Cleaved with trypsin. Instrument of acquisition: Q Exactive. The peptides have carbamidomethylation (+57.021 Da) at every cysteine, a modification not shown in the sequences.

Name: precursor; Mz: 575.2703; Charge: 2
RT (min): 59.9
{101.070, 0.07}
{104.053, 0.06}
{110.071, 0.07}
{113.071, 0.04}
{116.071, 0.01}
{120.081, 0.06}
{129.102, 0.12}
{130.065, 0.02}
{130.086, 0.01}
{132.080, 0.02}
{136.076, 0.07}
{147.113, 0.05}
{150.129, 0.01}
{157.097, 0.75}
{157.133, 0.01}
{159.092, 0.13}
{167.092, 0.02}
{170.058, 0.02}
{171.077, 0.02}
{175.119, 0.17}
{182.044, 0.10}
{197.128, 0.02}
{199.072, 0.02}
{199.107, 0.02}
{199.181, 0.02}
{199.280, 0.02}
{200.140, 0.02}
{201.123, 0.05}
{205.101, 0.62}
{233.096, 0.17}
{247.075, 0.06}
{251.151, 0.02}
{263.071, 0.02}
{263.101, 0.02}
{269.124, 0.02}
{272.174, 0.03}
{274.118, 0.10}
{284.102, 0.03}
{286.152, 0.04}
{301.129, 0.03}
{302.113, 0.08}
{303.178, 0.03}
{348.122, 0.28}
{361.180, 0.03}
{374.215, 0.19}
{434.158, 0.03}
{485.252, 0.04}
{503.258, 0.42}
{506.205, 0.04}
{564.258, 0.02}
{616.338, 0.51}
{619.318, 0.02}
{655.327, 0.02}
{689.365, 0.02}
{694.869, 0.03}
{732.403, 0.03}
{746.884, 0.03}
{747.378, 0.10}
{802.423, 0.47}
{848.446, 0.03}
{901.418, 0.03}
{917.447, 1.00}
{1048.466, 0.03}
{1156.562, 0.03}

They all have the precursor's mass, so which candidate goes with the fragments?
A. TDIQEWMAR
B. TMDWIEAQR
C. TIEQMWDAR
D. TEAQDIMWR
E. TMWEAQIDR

Answer: B, TMDWIEAQR. b and y ions that find a matching peak: 1 for A, 9 for B, 2 for C, 1 for D and 3 for E.

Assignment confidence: 99%
Peak labels: y7 = 917.447, a2 = 205.101, y5 = 616.338, y6 = 802.423, y4 = 503.258, b3 = 348.122, y3 = 374.215, y1 = 175.119, b2 = 233.096, imm. W = 159.092, DW-CO internal = 274.118, DW internal = 302.113, imm. Q = 101.070, imm. M = 104.053, MD internal = 247.075, y2-NH3 = 286.152, y4-H2O = 485.252, y2 = 303.178